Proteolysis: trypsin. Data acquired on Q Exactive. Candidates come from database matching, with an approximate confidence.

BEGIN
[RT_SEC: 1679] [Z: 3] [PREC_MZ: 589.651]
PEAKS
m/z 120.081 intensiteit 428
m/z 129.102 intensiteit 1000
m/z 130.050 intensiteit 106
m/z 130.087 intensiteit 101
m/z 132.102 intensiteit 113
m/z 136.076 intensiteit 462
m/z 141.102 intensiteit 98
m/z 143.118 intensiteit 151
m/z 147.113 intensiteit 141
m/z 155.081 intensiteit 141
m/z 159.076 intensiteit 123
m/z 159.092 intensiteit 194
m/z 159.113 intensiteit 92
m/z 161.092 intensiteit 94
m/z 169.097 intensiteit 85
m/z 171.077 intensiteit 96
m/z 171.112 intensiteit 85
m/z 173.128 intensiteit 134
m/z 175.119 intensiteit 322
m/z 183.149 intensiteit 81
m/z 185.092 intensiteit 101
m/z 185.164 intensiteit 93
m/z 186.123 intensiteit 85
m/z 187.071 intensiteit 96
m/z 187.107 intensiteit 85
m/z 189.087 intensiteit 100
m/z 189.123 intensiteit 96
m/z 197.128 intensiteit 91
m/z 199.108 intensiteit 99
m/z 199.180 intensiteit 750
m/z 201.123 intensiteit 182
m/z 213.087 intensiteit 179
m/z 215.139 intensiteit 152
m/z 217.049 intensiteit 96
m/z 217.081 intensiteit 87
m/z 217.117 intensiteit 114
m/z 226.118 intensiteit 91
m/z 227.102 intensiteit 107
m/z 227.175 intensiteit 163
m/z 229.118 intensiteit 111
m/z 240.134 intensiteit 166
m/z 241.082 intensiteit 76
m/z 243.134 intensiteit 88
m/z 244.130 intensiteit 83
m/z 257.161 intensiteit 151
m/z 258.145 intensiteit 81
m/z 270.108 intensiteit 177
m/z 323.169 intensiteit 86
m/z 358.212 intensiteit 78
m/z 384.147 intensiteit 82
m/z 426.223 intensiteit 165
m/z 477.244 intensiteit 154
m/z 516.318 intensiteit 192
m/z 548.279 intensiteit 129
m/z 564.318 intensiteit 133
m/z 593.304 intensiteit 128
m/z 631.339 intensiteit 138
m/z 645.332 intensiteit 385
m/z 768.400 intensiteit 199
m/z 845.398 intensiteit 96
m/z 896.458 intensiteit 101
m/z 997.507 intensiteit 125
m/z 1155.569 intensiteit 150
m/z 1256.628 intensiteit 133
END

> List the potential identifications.
LIGGGLTGTTQHDLVER
Reliability: 99%

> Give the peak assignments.
175.119 (y1), 199.180 (a2), 227.175 (b2), 516.318 (y4), 631.339 (y5), 768.400 (y6), 896.458 (y7), 997.507 (y8), 1155.569 (y10), 1256.628 (y11)

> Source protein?
Plasma membrane ATPase (AA0117_g4580, A0A177DH71, Alternaria alternata), residues 643 to 659.

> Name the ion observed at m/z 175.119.
The identity of the m/z 175.119 peak is y1: the last residue (R), charge 1+.

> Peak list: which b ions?
b2.

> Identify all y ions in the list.
y1, y4, y5, y6, y7, y8, y10 and y11.